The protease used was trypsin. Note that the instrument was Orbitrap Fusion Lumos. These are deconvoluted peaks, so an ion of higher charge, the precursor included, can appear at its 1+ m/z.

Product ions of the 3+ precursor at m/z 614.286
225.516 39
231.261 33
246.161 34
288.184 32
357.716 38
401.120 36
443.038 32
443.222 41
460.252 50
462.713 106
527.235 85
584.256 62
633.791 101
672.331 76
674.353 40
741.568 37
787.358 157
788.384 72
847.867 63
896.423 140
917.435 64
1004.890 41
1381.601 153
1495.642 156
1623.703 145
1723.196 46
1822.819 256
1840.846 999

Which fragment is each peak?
{"1840.846": "p", "787.358": "b7", "1495.642": "b13", "1381.601": "b12", "1623.703": "b14", "462.713": "b8^2", "633.791": "b11^2", "527.235": "b9^2", "672.331": "b6", "788.384": "y7", "917.435": "y8", "847.867": "b15^2", "584.256": "b10^2", "460.252": "y4", "443.222": "y4-NH3", "674.353": "y6"}

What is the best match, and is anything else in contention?
#1 SRGEIEDHENVDNQAK (99%)

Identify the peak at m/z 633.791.
The peak at m/z 633.791 is b11^2: the first 11 residues (SRGEIEDHENV), charge 2+.

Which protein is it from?
DNA replication ATP-dependent helicase/nuclease DNA2 (DNA2, P38859), residues 313 to 328.

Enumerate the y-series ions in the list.
y4, y6, y7 and y8.